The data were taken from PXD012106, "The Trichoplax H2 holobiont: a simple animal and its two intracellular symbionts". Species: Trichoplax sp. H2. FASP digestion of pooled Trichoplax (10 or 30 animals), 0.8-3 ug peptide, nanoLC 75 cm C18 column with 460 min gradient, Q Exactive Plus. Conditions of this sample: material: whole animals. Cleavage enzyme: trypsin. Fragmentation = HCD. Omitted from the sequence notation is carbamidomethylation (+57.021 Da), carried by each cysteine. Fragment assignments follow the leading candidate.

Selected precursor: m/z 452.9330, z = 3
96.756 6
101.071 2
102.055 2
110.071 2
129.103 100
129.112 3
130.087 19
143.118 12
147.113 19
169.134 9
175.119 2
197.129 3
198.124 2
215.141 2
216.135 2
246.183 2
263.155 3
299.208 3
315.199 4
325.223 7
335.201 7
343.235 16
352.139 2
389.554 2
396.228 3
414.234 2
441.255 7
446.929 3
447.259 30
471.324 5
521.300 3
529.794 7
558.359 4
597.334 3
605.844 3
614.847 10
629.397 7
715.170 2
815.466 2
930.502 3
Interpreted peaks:
  147.113 y1
  246.183 y2
  343.235 y3
  471.324 y4
  558.359 y5
  629.397 y6
  315.199 y6^2
  815.466 y8
  930.502 y9
  529.794 y10^2
  614.847 y12^2
  299.208 b3
  605.844 b12^2
  129.103 y1-H2O
  130.087 y1-NH3
  325.223 y3-H2O
  263.155 b5-NH3^2
  597.334 b12-NH3^2
  446.929 prec-H2O^3
  447.259 prec-NH3^3
  169.134 internal-PV-CO
  197.129 internal-PV
  198.124 internal-SK-H2O
  216.135 internal-SK
  414.234 internal-GIKD
  102.055 Imm-E
Candidates, best first:
- KGIKDGEASKPVK (0.99)
Formula: C59H105N17O19; Error: -0.1 ppm; Share of listed intensity explained: 83%; Cleavages seen: 10 of 12; Protein match: HMG box domain-containing protein (TRIADDRAFT_56397, B3RY09)